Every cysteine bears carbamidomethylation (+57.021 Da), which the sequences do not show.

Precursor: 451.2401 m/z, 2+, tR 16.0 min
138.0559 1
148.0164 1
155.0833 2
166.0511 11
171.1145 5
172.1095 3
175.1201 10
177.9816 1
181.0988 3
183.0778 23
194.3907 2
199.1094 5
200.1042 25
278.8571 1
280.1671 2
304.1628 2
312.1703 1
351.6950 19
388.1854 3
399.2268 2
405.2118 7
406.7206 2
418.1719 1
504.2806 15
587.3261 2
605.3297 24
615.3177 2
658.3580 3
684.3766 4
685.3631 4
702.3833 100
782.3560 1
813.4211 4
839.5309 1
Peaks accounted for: 175.1201 y_1 +R, 304.1628 y_2 +E, 405.2118 y_3 +T, 504.2806 y_4 +V, 605.3297 y_5 +T, 702.3833 y_6 +P, 351.6950 y_6(2+), 200.1042 b_2 +AQ, 388.1854 y_3-17, 684.3766 y_6-18, 813.4211 y_7-17, 406.7206 y_7-18(2+), 183.0778 b_2-17, 172.1095 a_2, 171.1145 int. PT-28, 181.0988 int. PT-18, 199.1094 int. PT, 399.2268 int. PTVT
Possible peptides: {"AQPTVTER": 0.99}
Modified residues: none
Precursor error: -0.9 ppm
Backbone bonds with an ion: 6 of 7
Protein match: Talin-1 isoform X1 (LOC113499982, A0A7E5W6Y1)
Species: Trichoplusia ni
Neutral mass: 900.466 Da

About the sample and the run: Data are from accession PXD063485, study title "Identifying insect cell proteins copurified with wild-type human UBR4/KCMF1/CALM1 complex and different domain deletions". Species sampled: Trichoplusia ni. Conditions of this sample: strain: High Five cells; material: purified recombinant human UBR4/KCMF1/CALM1 complex with copurified insect proteins; extract: HisTrap affinity and size-exclusion purification. The peptides result from digestion with trypsin. These are HCD spectra acquired on Orbitrap Exploris 480.